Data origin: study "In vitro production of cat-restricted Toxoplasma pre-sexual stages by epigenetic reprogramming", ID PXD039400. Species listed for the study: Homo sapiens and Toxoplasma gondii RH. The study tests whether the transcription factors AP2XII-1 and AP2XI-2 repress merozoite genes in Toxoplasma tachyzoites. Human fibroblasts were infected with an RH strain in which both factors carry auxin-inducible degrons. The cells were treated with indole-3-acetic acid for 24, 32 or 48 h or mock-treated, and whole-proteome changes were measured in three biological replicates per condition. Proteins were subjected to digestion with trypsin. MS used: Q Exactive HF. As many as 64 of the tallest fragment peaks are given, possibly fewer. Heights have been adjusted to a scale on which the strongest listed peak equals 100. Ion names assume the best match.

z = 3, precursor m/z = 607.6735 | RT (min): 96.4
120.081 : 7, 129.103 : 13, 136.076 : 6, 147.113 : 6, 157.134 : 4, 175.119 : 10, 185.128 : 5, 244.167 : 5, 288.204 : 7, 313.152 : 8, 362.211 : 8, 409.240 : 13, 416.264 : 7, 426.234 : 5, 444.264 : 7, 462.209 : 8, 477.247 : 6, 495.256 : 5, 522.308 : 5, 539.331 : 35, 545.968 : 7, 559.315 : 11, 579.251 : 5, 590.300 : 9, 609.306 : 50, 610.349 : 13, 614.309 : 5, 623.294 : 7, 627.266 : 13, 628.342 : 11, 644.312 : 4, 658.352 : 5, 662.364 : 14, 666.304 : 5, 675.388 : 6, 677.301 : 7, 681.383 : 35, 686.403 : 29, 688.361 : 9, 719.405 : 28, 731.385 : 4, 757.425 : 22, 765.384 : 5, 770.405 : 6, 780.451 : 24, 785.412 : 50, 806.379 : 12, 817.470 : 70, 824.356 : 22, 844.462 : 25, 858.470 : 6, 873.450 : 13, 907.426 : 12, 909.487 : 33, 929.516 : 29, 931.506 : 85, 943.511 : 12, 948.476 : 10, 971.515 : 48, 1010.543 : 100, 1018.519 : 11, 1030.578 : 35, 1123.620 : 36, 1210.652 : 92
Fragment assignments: 175.119 [y1+ +R] | 416.264 [y4+ +GLA] | 610.349 [y5+ +H[Carbamidomethyl]] | 681.383 [y6+ +A] | 780.451 [y7+ +V] | 909.487 [y8+ +E] | 1010.543 [y9+ +T] | 1123.620 [y10+ +I] | 1210.652 [y11+ +S] | 662.364 [y12++ +L] | 719.405 [y13++ +N] | 545.968 [y15+++ +PT] | 313.152 [int. PTN] | 426.234 [int. PTNL]
Candidate sequences: {"GKPTNLSITEVAH[Carbamidomethyl]GLAR": "medium, 75%"}
Observed mass: 1819.999 Da